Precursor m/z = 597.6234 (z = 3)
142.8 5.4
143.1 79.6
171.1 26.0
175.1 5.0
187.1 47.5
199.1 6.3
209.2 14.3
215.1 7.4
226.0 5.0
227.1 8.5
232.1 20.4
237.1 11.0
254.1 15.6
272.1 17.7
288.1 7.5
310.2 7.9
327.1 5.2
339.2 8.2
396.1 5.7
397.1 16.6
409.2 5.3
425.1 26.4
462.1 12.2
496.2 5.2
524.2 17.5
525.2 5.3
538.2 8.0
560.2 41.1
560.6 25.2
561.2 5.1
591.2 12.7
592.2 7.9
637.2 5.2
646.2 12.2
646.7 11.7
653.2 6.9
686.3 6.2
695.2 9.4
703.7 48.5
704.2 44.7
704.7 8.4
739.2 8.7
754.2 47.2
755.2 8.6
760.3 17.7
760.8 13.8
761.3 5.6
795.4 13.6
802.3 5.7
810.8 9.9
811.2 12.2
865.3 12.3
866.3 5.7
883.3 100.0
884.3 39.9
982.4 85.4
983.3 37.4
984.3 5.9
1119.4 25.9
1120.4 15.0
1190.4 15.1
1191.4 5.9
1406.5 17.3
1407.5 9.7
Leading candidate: GITIN(+0.98)TAHVEYETEGR
P(correct): 90%
PTMs: deamidation on N5
Calculated mass: 1789.8483 Da
Cleavages seen: 13 of 15
Protein: Elongation factor Tu (tuf, Q118Z2)
Residues: 60-75
Taxon: Trichodesmium erythraeum
Neutral mass: 1789.848 Da
Annotation: 143.1 -> a2; 171.1 -> b2; 175.1 -> y1; 215.1 -> y2-NH3; 232.1 -> y2; 254.1 -> b3-H2O; 272.1 -> b3; 396.1 -> b8-H2O++; 462.1 -> y4; 560.2 -> y9++; 591.2 -> y5; 637.2 -> y11-H2O++; 646.2 -> y11++; 695.2 -> y12-NH3++ or y12-H2O++; 703.7 -> y12++; 754.2 -> y6; 755.2 -> y6 13C; 760.3 -> y13++; 811.2 -> y14++; 865.3 -> y7-H2O; 883.3 -> y7; 884.3 -> y7 13C; 982.4 -> y8; 983.3 -> y8 13C; 1119.4 -> y9; 1120.4 -> y9 13C; 1190.4 -> y10; 1191.4 -> y10 13C; 1406.5 -> y12; 1407.5 -> y12 13C

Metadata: Biological source: Trichodesmium erythraeum IMS101. Conditions of this sample: strain: IMS101. The proteins had been digested by trypsin. The peptides were measured on Orbitrap Fusion. The fragment scans are low resolution (about ±0.5 m/z).